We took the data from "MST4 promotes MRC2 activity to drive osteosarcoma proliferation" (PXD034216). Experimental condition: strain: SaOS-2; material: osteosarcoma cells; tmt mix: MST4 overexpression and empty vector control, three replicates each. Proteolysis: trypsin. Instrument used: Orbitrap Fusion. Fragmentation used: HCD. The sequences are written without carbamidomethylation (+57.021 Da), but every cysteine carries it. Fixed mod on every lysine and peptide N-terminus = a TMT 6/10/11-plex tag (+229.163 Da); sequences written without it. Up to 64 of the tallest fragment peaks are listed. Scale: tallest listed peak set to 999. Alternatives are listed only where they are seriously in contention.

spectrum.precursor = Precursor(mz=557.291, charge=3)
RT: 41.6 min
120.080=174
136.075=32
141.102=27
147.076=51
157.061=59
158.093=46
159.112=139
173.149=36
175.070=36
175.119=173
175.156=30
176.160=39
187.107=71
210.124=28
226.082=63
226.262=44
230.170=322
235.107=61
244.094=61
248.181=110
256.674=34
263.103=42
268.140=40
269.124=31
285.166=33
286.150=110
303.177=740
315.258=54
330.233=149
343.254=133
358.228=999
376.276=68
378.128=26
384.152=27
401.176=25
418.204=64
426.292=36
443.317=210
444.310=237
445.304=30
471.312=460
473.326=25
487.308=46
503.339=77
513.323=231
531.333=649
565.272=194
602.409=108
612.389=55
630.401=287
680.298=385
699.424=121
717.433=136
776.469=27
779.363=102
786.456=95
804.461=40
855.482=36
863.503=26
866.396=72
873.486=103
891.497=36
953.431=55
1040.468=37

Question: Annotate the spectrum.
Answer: 175.12 (y(1)), 303.18 (y(2)), 418.20 (y(3)), 565.27 (y(4)), 680.30 (y(5)), 779.36 (y(6)), 866.40 (y(7)), 953.43 (y(8)), 1040.47 (y(9)), 343.25 (b(1)), 531.33 (b(3)), 630.40 (b(4)), 717.43 (b(5)), 804.46 (b(6)), 891.50 (b(7)), 158.09 (y(1)-NH3), 285.17 (y(2)-H2O), 286.15 (y(2)-NH3), 401.18 (y(3)-NH3), 426.29 (b(2)-H2O), 513.32 (b(3)-H2O), 612.39 (b(4)-H2O), 699.42 (b(5)-H2O), 786.46 (b(6)-H2O), 873.49 (b(7)-H2O), 315.26 (a(1)), 503.34 (a(3)), 602.41 (a(4)), 776.47 (a(6)), 863.50 (a(7)), 147.08 (SS-CO internal), 157.06 (SS-H2O internal), 159.11 (SV-CO internal), 175.07 (SS internal), 187.11 (SV internal), 235.11 (DF-CO internal), 244.09 (DQ internal), 263.10 (DF internal), 378.13 (DFD internal), 120.08 (Imm-F), 230.17 (intact tag)

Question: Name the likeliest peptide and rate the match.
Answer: {"LTSVSSSVDFDQR": "99%"}

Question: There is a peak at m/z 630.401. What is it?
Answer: The ion observed at m/z 630.401 is b(4). It represents the first 4 residues (LTSV), charge 1+.

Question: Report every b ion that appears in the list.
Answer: b1, b3, b4, b5, b6 and b7.

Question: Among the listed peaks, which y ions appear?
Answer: y1, y2, y3, y4, y5, y6, y7, y8 and y9.

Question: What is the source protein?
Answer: Mechanosensitive cation channel TMEM63B (TMEM63B, Q5T3F8), residues 109 to 121.